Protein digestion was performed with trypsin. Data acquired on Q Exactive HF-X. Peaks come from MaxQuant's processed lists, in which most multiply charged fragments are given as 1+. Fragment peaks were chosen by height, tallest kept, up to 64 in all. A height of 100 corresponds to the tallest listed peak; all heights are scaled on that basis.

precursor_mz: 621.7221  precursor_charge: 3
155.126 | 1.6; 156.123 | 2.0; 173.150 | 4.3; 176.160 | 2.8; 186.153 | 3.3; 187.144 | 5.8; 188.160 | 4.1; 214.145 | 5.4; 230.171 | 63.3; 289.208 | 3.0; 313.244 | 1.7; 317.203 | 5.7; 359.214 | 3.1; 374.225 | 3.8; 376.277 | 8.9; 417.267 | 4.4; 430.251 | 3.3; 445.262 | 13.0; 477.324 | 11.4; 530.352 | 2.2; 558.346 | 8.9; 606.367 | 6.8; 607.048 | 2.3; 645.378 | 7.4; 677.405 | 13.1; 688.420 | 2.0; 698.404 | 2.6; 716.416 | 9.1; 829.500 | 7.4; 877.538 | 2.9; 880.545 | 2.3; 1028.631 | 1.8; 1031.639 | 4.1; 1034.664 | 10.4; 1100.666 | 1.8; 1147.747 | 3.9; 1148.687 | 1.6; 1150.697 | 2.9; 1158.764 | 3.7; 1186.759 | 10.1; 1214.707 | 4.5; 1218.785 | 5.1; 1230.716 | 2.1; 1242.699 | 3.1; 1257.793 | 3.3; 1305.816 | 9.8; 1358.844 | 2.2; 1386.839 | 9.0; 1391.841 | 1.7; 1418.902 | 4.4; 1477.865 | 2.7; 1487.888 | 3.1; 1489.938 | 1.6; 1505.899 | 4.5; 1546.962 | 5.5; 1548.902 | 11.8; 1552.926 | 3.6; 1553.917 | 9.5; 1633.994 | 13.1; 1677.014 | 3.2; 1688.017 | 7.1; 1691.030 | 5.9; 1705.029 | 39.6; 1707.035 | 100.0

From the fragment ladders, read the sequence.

With a charge of 3+, the precursor at m/z 621.7221 amounts to 1862.144 Da as a neutral molecule.

Start at 19.018 (water plus a proton) and follow the y series from the C-terminus:
y1 376.277: +357.259 = K(+229.16)
y2 477.324: +101.047 = T
y3 606.367: +129.043 = E
y4 677.405: +71.038 = A
y5 1034.664: +357.259 = K(+229.16)
y6 1147.747: +113.083 = L/I
y7 1218.785: +71.038 = A
y8 1305.816: +87.031 = S
y9 1418.902: +113.086 = L/I
y10 1489.938: +71.036 = A
y11 1546.962: +57.024 = G
MH+ - last y ion: 316.19 = S with the terminal +229.16

Starting from a proton (1.007), the b series reads from the N-terminus:
b1 317.203: +316.196 = S with the terminal +229.16
b2 374.225: +57.022 = G
b3 445.262: +71.037 = A
b4 558.346: +113.084 = L/I
b5 645.378: +87.032 = S
b6 716.416: +71.038 = A
b7 829.500: +113.084 = L/I
b8 1186.759: +357.259 = K(+229.16)
b9 1257.793: +71.034 = A
b10 1386.839: +129.046 = E
b11 1487.888: +101.049 = T
Mass difference, last b ion to MH+ minus H2O: 357.25 = K(+229.16)

Peptide: (tmt)-SGAISAIK(tmt)AETK(tmt) | calculated mass: 1862.145 Da. Note that the steps do not separate L from I.

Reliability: 0.99
Interpreted peaks: 230.17 (intact tag), 677.41 (y4), 445.26 (b3), 477.32 (y2), 1034.66 (y5), 1186.76 (b8), 1305.82 (y8), 716.42 (b6), 1386.84 (b10), 376.28 (y1), 558.35 (b4), 829.50 (b7), 645.38 (b5), 606.37 (y3), 317.20 (b1), 1546.96 (y11), 1218.79 (y7), 417.27 (a3), 1418.90 (y9), 1147.75 (y6), 374.23 (b2), 1158.76 (a8), 1257.79 (b9), 1487.89 (b11), 289.21 (a1), 698.40 (b6-H2O), 1358.84 (a10), 530.35 (a4), 688.42 (a6), 1489.94 (y10)